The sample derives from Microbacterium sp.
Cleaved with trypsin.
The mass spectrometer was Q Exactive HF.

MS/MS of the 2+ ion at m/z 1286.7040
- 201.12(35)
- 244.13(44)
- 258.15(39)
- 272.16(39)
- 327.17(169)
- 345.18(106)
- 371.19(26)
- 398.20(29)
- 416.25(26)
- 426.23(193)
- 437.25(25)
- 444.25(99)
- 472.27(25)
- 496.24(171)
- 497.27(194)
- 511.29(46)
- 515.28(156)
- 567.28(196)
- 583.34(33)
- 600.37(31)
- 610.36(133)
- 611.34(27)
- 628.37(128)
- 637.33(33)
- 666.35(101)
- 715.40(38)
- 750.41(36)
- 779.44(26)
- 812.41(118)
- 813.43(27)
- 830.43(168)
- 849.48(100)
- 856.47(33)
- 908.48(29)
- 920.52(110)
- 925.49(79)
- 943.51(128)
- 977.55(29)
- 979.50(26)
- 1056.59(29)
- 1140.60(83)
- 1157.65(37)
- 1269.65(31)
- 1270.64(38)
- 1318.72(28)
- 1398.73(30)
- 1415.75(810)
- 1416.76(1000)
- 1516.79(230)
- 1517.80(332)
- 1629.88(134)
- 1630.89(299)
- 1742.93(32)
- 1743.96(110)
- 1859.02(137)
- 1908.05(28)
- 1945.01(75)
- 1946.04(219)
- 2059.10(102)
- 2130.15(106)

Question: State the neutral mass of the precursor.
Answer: (m/z − 1.00728) × 2 = 2571.393 Da.

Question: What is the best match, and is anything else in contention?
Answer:
  SGVTVALSDILTPPNKAEIVAGYEK	0.99

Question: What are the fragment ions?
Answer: 201.12 -> VT internal; 244.13 -> b3; 258.15 -> y2-H2O; 272.16 -> TVA internal; 327.17 -> b4-H2O; 345.18 -> b4; 426.23 -> b5-H2O; 437.25 -> PPNK internal; 444.25 -> b5; 496.24 -> y4; 497.27 -> b6-H2O; 515.28 -> b6; 567.28 -> y5; 600.37 -> a7; 610.36 -> b7-H2O; 628.37 -> b7; 637.33 -> PPNKAE internal; 666.35 -> y6; 715.40 -> b8; 779.44 -> y7; 812.41 -> b9-H2O; 830.43 -> b9; 908.48 -> y8; 925.49 -> b10-H2O; 943.51 -> b10; 979.50 -> y9; 1056.59 -> b11; 1140.60 -> b23-NH3 2+; 1157.65 -> b12; 1318.72 -> y12; 1398.73 -> y13-NH3; 1415.75 -> y13; 1416.76 -> y13 13C; 1516.79 -> y14; 1517.80 -> y14 13C; 1629.88 -> y15; 1945.01 -> y18

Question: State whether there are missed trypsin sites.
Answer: Number missed: 1, directly after K16.

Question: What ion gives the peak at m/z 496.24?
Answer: Peak m/z 496.24 -> y4: the last 4 residues (GYEK), charge 1+.

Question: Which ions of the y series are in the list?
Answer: y4, y5, y6, y7, y8, y9, y12, y13, y14, y15 and y18.